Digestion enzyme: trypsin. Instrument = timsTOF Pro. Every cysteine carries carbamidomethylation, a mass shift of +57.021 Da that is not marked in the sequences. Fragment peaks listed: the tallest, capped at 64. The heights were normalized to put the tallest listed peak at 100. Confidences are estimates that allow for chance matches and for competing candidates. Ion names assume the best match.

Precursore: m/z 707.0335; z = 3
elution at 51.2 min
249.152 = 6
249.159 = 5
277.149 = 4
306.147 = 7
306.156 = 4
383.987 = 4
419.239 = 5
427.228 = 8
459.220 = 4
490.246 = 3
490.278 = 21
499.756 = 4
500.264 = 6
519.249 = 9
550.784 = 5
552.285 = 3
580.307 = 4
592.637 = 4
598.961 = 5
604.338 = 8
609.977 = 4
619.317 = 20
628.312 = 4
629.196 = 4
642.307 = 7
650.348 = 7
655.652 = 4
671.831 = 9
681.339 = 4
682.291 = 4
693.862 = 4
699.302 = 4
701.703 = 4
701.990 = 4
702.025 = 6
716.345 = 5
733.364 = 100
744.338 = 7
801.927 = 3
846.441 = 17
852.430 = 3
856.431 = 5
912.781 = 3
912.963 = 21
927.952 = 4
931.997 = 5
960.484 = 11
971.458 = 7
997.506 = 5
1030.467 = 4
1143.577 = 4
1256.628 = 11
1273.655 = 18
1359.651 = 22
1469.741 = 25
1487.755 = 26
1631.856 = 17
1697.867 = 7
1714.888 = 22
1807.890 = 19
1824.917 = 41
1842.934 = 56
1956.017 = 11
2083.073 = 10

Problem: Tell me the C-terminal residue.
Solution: Arginine (R)

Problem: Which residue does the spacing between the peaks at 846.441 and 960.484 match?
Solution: Between the peaks lies a gap of 114.043, matching asparagine (N), for which the residue mass is 114.043.

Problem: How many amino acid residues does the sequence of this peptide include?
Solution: 19 amino acid residues.

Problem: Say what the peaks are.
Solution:
y2 +MR	306.156
y3 +L	419.239
y4 +A	490.278
y5 +E	619.317
y6 +N	733.364
y7 +I	846.441
y8 +N	960.484
y13	1359.651
y14 +K	1487.755
y16 +NI	1714.888
y17 +Q	1842.934
y18 +I	1956.017
b2 +YI	277.149
b4 +QN	519.249
b11^2	580.307
b12 +N	1273.655
b13^2 +I	693.862
y6-NH3	716.345
y10-H2O^2	550.784
y13-NH3^2	671.831
y14-H2O	1469.741
y16-NH3	1697.867
y17-H2O	1824.917
y17-H2O^2	912.963
b12-NH3	1256.628
b12-H2O^2	628.312
a2	249.159

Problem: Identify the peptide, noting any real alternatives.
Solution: YIQNIKPSGGTNINEALMR - very strong, 99%

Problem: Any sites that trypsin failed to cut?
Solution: Zero.

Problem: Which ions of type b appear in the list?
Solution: b2, b4, b11, b12 and b13.

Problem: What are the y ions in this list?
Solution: y2, y3, y4, y5, y6, y7, y8, y13, y14, y16, y17 and y18.

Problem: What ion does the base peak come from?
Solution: m/z 733.364 is labelled y6, which refers to the last 6 residues (NEALMR), charge 1+.